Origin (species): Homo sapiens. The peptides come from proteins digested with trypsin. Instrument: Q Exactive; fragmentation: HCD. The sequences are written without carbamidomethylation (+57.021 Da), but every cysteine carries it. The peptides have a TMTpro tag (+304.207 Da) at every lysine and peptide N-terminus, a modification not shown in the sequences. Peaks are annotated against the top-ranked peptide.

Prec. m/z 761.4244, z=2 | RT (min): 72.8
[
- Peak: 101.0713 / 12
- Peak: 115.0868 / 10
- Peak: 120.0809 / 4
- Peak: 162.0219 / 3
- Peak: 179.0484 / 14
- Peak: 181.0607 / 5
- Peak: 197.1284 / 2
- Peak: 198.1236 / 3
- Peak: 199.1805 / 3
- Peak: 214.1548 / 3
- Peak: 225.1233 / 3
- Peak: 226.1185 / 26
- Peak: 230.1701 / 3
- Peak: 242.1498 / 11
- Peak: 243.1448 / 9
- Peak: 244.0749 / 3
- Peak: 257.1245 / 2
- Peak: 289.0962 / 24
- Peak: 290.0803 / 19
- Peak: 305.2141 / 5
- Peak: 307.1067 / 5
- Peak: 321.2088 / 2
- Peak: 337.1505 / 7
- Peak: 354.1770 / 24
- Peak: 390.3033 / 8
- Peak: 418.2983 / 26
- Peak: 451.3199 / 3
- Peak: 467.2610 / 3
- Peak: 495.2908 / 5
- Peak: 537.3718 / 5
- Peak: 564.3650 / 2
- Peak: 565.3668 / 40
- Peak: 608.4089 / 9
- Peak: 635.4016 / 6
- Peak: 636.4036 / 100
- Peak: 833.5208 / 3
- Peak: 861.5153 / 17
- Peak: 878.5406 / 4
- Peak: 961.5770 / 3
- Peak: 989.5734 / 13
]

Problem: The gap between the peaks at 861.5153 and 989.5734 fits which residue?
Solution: Subtraction gives 128.0581, which matches the residue mass of glutamine (Q) (128.0586).

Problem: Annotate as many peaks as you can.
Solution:
mz,ion
179.0484,y1
307.1067,y2
418.2983,b1
565.3668,b2
636.4036,b3
861.5153,b5
989.5734,b6
289.0962,y2-18
290.0803,y2-17
390.3033,a1
537.3718,a2
608.4089,a3
833.5208,a5
961.5770,a6
198.1236,int(PQ-28)
214.1548,int(QI-28)
226.1185,int(PQ)
242.1498,int(QI)
257.1245,int(QQ)
354.1770,int(PQQ)
467.2610,int(PQQI)
101.0713,Q immonium
120.0809,F immonium
305.2141,intact tag

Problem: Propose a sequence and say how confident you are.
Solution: {"LFAPQQILQC": "99%"}

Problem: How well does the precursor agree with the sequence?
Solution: The calculated value is m/z 761.4246, and the resulting error is -0.2 ppm.

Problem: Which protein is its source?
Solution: Thymidine kinase, cytosolic (TK1, P04183), residues 221 to 230.

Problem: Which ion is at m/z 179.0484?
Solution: m/z 179.0484 is labelled y1, which refers to the last residue (C), charge 1+.

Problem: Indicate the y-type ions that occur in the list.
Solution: y1 and y2.